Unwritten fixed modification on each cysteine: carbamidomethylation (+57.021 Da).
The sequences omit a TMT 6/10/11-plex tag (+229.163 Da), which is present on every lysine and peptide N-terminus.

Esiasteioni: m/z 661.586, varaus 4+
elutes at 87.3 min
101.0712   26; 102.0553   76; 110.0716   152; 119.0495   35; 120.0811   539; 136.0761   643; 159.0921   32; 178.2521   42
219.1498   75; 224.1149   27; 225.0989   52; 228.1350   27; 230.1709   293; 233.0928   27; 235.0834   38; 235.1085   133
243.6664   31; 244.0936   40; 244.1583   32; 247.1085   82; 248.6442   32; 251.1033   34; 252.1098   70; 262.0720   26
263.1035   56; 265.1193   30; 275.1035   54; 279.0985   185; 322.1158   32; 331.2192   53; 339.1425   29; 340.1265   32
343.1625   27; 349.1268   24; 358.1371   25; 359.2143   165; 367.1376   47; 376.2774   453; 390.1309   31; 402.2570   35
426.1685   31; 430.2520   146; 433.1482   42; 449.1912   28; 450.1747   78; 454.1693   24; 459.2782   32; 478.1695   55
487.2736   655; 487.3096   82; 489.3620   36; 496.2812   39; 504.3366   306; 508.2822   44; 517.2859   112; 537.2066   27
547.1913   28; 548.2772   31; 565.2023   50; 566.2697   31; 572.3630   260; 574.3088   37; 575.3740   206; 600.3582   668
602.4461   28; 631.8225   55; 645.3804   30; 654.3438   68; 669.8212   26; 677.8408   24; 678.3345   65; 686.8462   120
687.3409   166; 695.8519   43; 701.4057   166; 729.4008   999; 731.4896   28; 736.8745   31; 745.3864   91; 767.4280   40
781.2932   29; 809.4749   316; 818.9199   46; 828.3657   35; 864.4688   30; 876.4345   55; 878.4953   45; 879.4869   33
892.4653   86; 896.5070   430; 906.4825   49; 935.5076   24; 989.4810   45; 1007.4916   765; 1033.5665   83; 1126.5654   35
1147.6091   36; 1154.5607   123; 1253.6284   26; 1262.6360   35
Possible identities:
- EAGLEYDFVQDNHSFSAQK - near certain
Mods: only the fixed ones | Formula: C112[13C]8H177N27[15N]2O38 | Intensity explained: 87% | Bond coverage: 17 of 18 | Protein match: dTDP-4-dehydrorhamnose 3,5-epimerase (Dhaf_4471, B8FVS1) | Residues: 37-55
Ions assigned: 101.0712 immonium Q | 102.0553 immonium E | 110.0716 immonium H | 120.0811 immonium F | 136.0761 immonium Y | 224.1149 int NH-CO | 225.0989 int HS | 228.1350 int VQ | 230.1709 whole tag | 235.1085 int SF | 244.0936 int QD | 244.1583 y2-NH3++ | 251.1033 int YD-CO | 252.1098 int NH | 263.1035 int DF | 279.0985 int YD | 331.2192 a1 | 339.1425 int NHS | 343.1625 int VQD | 358.1371 int QDN | 359.2143 b1 | 367.1376 int DNH | 376.2774 y1 | 402.2570 a2 | 426.1685 int YDF | 430.2520 b2 | 454.1693 int DNHS | 459.2782 a3 | 487.2736 b3 | 487.3096 y2-NH3 | 504.3366 y2 | 508.2822 y7-H2O++ | 517.2859 y7++ | 572.3630 a4 | 574.3088 y8++ | 575.3740 y3 | 600.3582 b4 | 631.8225 y9++ | 645.3804 y4-NH3 | 686.8462 y10-H2O++ | 687.3409 y10-NH3++ | 695.8519 y10++ | 701.4057 a5 | 729.4008 b5 | 736.8745 y11-NH3++ | 745.3864 y11++ | 809.4749 y5 | 818.9199 y12++ | 864.4688 a6 | 876.4345 y13++ | 878.4953 y6-H2O | 879.4869 y6-NH3 | 892.4653 b6 | 896.5070 y6 | 989.4810 b7-H2O | 1007.4916 b7 | 1033.5665 y7 | 1126.5654 a8 | 1147.6091 y8 | 1154.5607 b8 | 1253.6284 b9 | 1262.6360 y9
Another precursor seems to contribute: ATDHIPEM(+15.99)IEIIK, 3+, precursor 662.05. Ions: 489.3620 y2 | 602.4461 y3 | 654.3438 b4 | 731.4896 y4 | 767.4280 b5

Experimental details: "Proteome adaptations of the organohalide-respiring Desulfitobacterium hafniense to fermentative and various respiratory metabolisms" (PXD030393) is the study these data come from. Sampled organism(s): Desulfitobacterium hafniense DCB-2. Recorded for this sample: strain: DCB-2; material: cells; extract: OFF-Gel peptide fraction; fraction: 01. Proteins were subjected to digestion with trypsin. Fragmentation: HCD; instrument: Orbitrap Fusion Lumos.